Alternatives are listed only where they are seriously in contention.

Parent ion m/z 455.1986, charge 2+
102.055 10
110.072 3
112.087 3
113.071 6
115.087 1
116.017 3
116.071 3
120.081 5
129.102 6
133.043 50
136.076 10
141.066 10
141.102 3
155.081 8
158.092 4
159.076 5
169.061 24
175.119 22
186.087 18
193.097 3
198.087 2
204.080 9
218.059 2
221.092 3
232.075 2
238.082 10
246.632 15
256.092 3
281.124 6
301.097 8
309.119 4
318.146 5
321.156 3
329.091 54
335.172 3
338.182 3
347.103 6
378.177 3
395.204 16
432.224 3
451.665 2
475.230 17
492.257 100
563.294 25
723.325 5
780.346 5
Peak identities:
175.119 y1
338.182 y2
395.204 y3
492.257 y4
246.632 y4²⁺
563.294 y5
723.325 y6
780.346 y7
347.103 b3
158.092 y1-NH3
321.156 y2-NH3
378.177 y3-NH3
475.230 y4-NH3
169.061 b2-H2O
329.091 b3-H2O
102.055 a1
159.076 a2
155.081 internal PG
193.097 internal GY-CO
204.080 internal C[Carbamidomethyl]A-CO
218.059 internal GC[Carbamidomethyl]
221.092 internal GY
232.075 internal C[Carbamidomethyl]A
318.146 internal PGY
112.087 imm R-NH3
133.043 imm C(cam)
136.076 imm Y
Best hit: EGC[Carbamidomethyl]APGYR [99%]
Elemental formula: C37H56N12O13S; Calculated mass: 908.3811 Da; Share of listed intensity explained: 81%; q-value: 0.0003; Order not fixed by the main ion series: none

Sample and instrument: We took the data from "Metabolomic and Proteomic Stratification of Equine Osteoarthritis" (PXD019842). Sample: Equus caballus. Experimental condition: material: synovial fluid; extract: native (no depletion). The protease here was trypsin. Instrument: Q Exactive.